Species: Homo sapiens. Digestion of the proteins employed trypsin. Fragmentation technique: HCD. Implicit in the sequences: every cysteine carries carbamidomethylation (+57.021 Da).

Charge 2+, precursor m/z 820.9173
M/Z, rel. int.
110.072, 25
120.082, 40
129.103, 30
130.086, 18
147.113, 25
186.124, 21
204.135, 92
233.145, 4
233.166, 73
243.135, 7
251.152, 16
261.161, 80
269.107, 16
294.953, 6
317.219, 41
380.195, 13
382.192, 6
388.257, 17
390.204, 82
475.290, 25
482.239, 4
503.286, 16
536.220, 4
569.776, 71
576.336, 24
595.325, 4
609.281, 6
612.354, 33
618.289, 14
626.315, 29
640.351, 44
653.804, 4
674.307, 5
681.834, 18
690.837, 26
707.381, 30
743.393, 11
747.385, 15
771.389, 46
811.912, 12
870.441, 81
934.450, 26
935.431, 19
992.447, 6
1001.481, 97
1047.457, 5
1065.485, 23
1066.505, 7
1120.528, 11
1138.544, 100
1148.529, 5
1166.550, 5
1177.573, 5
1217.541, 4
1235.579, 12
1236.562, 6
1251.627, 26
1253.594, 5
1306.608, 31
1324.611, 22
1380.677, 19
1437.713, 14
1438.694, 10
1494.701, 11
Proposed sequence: FLELHMYMTSALGK
Confidence: high
Next best: none in contention
Elemental formula: C75H117N17O20S2; Calculated mass: 1639.8102 Da; Precursor mass error: +6.0 ppm; Protein match: NADPH oxidase 5 (NOX5, Q96PH1); Location: 669-682; Species: Homo sapiens; Observed mass: 1639.820 Da; Order not shown by the fragments: none
Ions assigned: [(110.072, "H immonium"), (120.082, "F immonium"), (129.103, "y1-H2O"), (130.086, "y1-NH3"), (147.113, "y1"), (186.124, "y2-H2O"), (204.135, "y2"), (233.166, "a2"), (243.135, "internal LE"), (251.152, "internal LH"), (261.161, "b2"), (269.107, "internal HM"), (317.219, "y3"), (380.195, "internal ELH"), (382.192, "internal LHM"), (388.257, "y4"), (390.204, "b3"), (475.290, "y5"), (503.286, "b4"), (569.776, "y10++"), (576.336, "y6"), (612.354, "a5"), (618.289, "b10-H2O++"), (626.315, "y11++"), (640.351, "b5"), (653.804, "b11-H2O++"), (681.834, "y12-H2O++"), (690.837, "y12++"), (707.381, "y7"), (743.393, "a6"), (747.385, "y13++"), (771.389, "b6"), (811.912, "prec-H2O++"), (870.441, "y8"), (934.450, "b7"), (1001.481, "y9"), (1065.485, "b8"), (1120.528, "y10-H2O"), (1138.544, "y10"), (1148.529, "b9-H2O"), (1166.550, "b9"), (1235.579, "b10-H2O"), (1251.627, "y11"), (1306.608, "b11-H2O"), (1324.611, "b11"), (1380.677, "y12"), (1437.713, "b12"), (1494.701, "b13")]